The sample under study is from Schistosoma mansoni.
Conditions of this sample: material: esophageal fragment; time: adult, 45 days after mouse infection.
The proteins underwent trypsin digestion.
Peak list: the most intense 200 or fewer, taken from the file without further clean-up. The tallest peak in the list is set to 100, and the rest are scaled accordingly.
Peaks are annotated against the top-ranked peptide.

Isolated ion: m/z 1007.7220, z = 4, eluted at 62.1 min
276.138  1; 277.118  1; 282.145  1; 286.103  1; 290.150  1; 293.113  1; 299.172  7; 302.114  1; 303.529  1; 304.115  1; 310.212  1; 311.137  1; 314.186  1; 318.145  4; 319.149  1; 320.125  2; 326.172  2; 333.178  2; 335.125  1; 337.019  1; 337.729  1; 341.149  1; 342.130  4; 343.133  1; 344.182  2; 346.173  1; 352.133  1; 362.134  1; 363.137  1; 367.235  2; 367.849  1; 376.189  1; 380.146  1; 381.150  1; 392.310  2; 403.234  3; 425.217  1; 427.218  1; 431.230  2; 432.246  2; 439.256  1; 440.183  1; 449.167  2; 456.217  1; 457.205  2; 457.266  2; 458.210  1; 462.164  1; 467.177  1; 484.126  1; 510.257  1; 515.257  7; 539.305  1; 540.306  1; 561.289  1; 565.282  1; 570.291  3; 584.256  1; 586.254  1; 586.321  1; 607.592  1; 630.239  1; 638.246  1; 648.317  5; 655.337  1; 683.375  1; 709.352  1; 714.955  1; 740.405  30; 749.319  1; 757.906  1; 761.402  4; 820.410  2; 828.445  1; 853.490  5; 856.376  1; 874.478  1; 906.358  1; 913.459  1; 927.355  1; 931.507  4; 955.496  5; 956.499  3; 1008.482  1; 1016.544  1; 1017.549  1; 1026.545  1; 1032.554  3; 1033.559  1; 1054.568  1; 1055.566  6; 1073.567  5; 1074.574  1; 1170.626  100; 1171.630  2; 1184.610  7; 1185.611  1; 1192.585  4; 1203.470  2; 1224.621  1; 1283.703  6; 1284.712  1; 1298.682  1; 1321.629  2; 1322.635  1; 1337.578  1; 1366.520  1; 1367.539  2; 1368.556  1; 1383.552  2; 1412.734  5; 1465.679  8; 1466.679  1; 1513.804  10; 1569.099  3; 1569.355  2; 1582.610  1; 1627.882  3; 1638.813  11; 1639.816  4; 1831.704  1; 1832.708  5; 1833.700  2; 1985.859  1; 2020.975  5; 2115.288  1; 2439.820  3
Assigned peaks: 1170.626 -> y10, 740.405 -> y6, 1513.804 -> y13, 515.257 -> y4, 1283.703 -> y11, 1055.566 -> y9-H2O, 853.490 -> y7, 1073.567 -> y9, 1832.708 -> b16, 318.145 -> int. PGY, 570.291 -> int. PSGSQI, 431.230 -> int. IPGY, 1833.700 -> b16 isotope, 326.172 -> int. ITE-H2O, 449.167 -> b4-H2O, 320.125 -> b3-H2O, 457.205 -> int. PSGSQ, 344.182 -> int. ITE, 457.266 -> int. IITE, 1171.630 -> y10 isotope, 1016.544 -> y8, 440.183 -> int. EYF, 277.118 -> int. FE, 467.177 -> b4, 380.146 -> int. SEY, 630.239 -> b5, 286.103 -> int. SSE-H2O, 311.137 -> int. YF, 362.134 -> int. SEY-H2O, 1284.712 -> y11 isotope, 906.358 -> b7, 304.115 -> int. SSE, 293.113 -> int. EY, 381.150 -> int. GEHG, 341.149 -> int. PNE, 1074.574 -> y9 isotope, 1017.549 -> y8 isotope, 319.149 -> int. PGY isotope, 458.210 -> int. PSGSQ isotope
Assignment: YSSEYFEIGEHGSGC[+57.0215]EPSGSQIITEIPGYIPKPNER
Confidence: 0.90
Modifications: carbamidomethylation on C15
Probably co-isolated: DFLPEDIEVTTVDNHLR, 2+, precursor 1007.00. Ions: 376.189 -> b3, 539.305 -> y4, 955.496 -> y8, 1054.568 -> y9